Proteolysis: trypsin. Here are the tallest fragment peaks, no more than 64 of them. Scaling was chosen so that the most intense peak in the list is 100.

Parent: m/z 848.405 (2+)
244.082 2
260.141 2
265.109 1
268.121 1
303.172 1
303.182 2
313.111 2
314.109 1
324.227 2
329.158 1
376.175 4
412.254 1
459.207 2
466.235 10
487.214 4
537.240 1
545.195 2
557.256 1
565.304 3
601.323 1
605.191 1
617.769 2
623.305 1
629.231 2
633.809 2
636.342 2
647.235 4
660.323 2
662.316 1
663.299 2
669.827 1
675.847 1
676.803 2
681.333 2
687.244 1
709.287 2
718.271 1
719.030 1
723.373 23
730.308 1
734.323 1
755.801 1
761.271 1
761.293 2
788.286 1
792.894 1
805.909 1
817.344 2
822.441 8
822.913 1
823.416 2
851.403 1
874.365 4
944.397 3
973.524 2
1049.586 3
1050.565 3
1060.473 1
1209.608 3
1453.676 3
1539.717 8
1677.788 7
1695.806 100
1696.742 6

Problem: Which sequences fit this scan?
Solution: {"GVSDQC(cam)GGLVSAVYGAR": "firm"}

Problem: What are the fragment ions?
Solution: y3 at 303.182; y4 at 466.235; y5 at 565.304; y6 at 636.342; y7 at 723.373; y8 at 822.441; y11 at 1049.586; y12 at 1209.608; y15 at 1539.717; b5 at 487.214; b6 at 647.235; b8 at 761.293; b9 at 874.365; b11 at 1060.473; y13-H2O 2+ at 660.323; b6-H2O at 629.231; b7-NH3 at 687.244; prec at 1695.806

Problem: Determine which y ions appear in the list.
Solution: y3, y4, y5, y6, y7, y8, y11, y12 and y15.

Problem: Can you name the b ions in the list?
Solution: b5, b6, b8, b9 and b11.